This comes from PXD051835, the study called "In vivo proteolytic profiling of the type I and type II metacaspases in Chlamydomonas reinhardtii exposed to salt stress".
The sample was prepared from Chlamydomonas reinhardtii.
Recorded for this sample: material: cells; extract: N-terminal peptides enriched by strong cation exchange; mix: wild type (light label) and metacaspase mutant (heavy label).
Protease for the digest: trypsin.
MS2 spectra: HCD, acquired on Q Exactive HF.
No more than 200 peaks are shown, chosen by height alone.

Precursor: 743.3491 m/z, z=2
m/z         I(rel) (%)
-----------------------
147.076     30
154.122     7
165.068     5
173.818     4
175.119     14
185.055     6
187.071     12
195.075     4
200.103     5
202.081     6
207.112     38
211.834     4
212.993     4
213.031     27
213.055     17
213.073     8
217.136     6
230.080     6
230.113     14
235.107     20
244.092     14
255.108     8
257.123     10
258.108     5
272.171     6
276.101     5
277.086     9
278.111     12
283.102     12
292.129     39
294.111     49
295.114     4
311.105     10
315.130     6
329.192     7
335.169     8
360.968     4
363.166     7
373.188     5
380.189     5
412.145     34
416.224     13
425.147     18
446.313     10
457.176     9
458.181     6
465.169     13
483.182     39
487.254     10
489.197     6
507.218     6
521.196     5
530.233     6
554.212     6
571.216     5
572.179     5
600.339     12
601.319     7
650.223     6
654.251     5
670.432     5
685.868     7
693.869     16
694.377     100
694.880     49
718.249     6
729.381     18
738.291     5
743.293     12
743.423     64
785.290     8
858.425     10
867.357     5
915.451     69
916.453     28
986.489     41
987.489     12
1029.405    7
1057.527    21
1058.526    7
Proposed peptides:
1. QGGGEAAGEELASGPR [very high]
Modifications: none
Chemical formula: C59H96N20O25
Precursor error: -1.3 ppm
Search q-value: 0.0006
Measured neutral mass: 1484.684 Da
Order taken from the database: Q1-E5, L11-A12
Ions assigned: 175.119 y_1, 200.103 int(AAG), 244.092 int(GGE), 258.108 int(GEA), 272.171 y_2, 283.102 b_4-NH3, 315.130 int(GGEA), 329.192 y_3, 412.145 b_5-NH3, 416.224 y_4, 483.182 b_6-NH3, 600.339 y_6, 729.381 y_7, 858.425 y_8, 915.451 y_9, 916.453 y_9 isotope, 986.489 y_10, 987.489 y_10 isotope, 1057.527 y_11, 1058.526 y_11 isotope